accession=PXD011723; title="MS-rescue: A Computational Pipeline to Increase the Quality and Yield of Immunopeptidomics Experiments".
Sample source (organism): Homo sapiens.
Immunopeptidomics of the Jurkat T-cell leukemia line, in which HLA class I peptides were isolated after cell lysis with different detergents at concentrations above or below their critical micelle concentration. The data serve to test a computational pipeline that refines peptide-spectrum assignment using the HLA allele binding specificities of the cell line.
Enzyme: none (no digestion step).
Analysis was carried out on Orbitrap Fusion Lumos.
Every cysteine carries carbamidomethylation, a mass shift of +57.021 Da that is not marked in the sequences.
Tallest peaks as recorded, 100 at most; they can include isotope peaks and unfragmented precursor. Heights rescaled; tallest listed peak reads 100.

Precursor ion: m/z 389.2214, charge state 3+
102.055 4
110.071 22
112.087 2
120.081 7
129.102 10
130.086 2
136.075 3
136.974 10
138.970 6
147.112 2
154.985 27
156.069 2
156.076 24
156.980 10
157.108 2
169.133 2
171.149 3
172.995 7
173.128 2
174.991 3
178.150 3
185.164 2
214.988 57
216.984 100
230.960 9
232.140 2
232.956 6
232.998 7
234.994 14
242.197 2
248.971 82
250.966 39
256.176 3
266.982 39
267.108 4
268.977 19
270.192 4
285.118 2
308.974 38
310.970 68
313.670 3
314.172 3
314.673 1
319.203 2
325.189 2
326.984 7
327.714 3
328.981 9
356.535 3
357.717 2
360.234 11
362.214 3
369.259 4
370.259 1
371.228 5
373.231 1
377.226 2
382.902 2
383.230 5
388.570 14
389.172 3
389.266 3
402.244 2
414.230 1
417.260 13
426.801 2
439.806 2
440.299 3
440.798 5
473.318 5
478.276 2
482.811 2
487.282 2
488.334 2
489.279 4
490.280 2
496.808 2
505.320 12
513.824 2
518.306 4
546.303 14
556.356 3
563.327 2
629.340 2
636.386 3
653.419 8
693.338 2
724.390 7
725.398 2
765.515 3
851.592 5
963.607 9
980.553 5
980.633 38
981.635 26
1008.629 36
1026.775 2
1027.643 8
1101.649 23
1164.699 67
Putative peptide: RLFEM(ox)LGRK
Probability: 0.90
Competing matches: n/a
Modified residues: oxidation on M5 | Elemental formula: C51H88N16O13S | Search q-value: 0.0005 | From protein: Actin nucleation-promoting factor WAS (WAS, P42768) | Taxon: Homo sapiens | Observed mass: 1164.642 Da | Residues whose order the peaks leave open: R1-L2, G7-R8
Labelled peaks: 147.112 is y1; 360.234 is y3; 473.318 is y4; 270.192 is b2; 417.260 is b3; 546.303 is b4; 693.338 is b5; 129.102 is y1-H2O; 130.086 is y1-NH3; 556.356 is y5-CH4SO; 629.340 is b5-CH4SO; 242.197 is a2; 518.306 is a4; 102.055 is immonium E; 112.087 is immonium R-NH3; 120.081 is immonium F